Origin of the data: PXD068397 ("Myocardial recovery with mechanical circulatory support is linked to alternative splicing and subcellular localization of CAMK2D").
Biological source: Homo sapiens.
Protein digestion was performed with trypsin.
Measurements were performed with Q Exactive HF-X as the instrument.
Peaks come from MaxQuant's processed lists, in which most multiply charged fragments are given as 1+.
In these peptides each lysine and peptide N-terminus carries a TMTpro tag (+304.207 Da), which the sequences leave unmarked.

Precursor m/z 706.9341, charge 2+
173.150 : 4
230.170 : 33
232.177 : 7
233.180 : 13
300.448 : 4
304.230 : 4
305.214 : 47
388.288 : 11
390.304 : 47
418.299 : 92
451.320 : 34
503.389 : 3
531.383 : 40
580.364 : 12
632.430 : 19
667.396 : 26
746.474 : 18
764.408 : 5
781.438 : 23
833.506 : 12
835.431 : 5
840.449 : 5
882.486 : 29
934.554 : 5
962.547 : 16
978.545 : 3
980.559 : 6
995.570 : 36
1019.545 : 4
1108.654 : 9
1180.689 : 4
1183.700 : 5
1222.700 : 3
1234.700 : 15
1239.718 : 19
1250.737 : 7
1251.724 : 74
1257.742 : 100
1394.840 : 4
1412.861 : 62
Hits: {"ILTNSEK": "confident"}
Theoretical neutral mass: 1411.8532 Da | Precursor mass error: +0.3 ppm | Bonds covered: 6 of 6 | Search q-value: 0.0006 | Protein match: NADH-ubiquinone oxidoreductase 75 kDa subunit, mitochondrial (NDUFS1, P28331) | Protein's organism: Homo sapiens | Cleavage: one end was not made by the enzyme | Residues whose order the peaks leave open: none
Ions assigned: {"b_1": 418.299, "parent": 1412.861, "a_1": 390.304, "intact tag": 305.214, "b_2": 531.383, "y_6": 995.570, "y_1": 451.320, "y_5": 882.486, "y_3": 667.396, "y_4": 781.438, "b_3": 632.430, "b_4": 746.474, "b_6": 962.547, "b_5": 833.506, "y_2": 580.364, "a_6": 934.554, "y_4-NH3": 764.408, "a_2": 503.389, "y_6-NH3": 978.545}